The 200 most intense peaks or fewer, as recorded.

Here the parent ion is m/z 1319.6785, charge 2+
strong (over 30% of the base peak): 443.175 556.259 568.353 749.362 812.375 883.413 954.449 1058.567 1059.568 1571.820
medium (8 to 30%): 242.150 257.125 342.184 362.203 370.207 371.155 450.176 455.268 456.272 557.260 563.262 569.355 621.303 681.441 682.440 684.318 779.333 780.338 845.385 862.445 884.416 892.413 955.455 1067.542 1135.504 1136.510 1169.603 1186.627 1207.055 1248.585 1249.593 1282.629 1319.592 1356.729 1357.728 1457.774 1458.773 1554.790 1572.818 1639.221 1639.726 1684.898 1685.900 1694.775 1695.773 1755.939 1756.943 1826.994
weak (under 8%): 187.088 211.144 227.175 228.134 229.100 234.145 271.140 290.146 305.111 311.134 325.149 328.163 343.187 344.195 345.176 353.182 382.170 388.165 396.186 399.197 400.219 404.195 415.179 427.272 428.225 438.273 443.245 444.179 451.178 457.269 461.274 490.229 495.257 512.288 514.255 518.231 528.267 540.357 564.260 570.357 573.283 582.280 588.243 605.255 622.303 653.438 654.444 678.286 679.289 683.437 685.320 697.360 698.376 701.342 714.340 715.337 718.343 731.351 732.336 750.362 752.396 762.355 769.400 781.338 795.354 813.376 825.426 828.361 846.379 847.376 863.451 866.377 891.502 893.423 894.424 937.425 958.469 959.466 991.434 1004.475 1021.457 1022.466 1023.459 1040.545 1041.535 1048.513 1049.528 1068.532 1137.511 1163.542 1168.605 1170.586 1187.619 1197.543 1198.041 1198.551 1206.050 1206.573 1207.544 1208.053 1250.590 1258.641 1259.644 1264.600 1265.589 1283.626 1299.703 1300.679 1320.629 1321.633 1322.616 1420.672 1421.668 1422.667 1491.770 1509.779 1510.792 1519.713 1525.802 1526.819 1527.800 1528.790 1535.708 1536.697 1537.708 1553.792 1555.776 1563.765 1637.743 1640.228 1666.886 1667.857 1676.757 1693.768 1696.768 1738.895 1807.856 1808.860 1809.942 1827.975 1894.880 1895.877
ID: C(pyrocam)LWLQQAALNTGLQPVIQC(cam)VQSK [70%]; another sequence or form [30%]
Neutral mass: 2637.342 Da
Peak labels:
228.134	int. LN
229.100	a2+
234.145	y2+
242.150	int. LQ
257.125	int. QQ
271.140	int. QAA
328.163	int. QQA
344.195	y3-H2O+
345.176	y3-NH3+
362.203	y3+
370.207	int. LQQ
388.165	int. QC(cam)V
399.197	int. QQAA
400.219	int. ALNT
415.179	a3+
438.273	int. LQPV
443.175	b3+
444.179	b3+ isotope
461.274	y4+
528.267	a4+
556.259	b4+
557.260	b4+ isotope
621.303	y5+
622.303	y5+ isotope
684.318	b5+
685.320	b5+ isotope
731.351	y6-H2O+
732.336	y6-NH3+
749.362	y6+
750.362	y6+ isotope
795.354	b6-NH3+
812.375	b6+
813.376	b6+ isotope
862.445	y7+
863.451	y7+ isotope
883.413	b7+
884.416	b7+ isotope
937.425	b8-NH3+
954.449	b8+
955.455	b8+ isotope
1041.535	y9-NH3+
1058.567	y9+
1059.568	y9+ isotope
1067.542	b9+
1168.605	y10-H2O+
1169.603	y10-NH3+
1186.627	y10+
1282.629	b11+
1283.626	b11+ isotope
1299.703	y11+
1321.633	b12-H2O+
1322.616	b12-NH3+
1356.729	y12+
1357.728	y12+ isotope
1457.774	y13+
1458.773	y13+ isotope
1554.790	y14-NH3+
1563.765	b14-NH3+
1571.820	y14+
1572.818	y14+ isotope
1666.886	y15-H2O+
1684.898	y15+
1685.900	y15+ isotope
1755.939	y16+
1756.943	y16+ isotope
1809.942	y17-NH3+
1826.994	y17+

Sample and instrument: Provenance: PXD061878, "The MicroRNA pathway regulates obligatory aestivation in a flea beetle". organism=Psylliodes chrysocephalus. The digesting enzyme was trypsin. How were the spectra acquired? On Q Exactive, using HCD.